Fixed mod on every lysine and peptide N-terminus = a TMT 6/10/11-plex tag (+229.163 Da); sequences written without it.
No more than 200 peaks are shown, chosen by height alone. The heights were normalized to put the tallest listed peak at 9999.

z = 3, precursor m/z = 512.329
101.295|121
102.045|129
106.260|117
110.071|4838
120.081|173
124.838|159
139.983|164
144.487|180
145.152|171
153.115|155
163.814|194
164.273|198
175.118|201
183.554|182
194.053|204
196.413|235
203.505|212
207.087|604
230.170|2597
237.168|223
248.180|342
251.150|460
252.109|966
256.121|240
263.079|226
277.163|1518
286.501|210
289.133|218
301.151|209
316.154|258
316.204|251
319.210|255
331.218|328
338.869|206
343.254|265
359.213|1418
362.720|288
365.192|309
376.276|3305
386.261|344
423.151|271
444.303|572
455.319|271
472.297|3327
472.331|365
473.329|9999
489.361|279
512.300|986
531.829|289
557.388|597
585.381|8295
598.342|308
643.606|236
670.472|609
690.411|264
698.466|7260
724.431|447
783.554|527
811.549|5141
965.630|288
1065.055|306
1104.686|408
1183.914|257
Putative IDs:
1. EIIILHNPK [confident]
Share of listed intensity explained: 81%
Cleavages seen: 7 of 8
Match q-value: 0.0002
Precursor neutral mass: 1533.965 Da
Stretches of unproven order: H6-N7
Peaks accounted for:
473.33	y2
585.38	b3
698.47	b4
811.55	b5
110.07	imm(H)
472.30	b2
376.28	y1
230.17	whole tag
359.21	b1
252.11	internal HN
670.47	a4
557.39	a3
444.30	a2
783.55	a5
251.15	internal LH
724.43	y4
331.22	a1
365.19	internal LHN
531.83	b7++
362.72	y4++
455.32	y2-H2O
237.17	y2++

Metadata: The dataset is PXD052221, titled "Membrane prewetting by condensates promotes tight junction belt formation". The sample was prepared from Canis lupus familiaris. Conditions of this sample: strain: MDCK-II. Enzyme: trypsin. Data were collected on Orbitrap Fusion Lumos.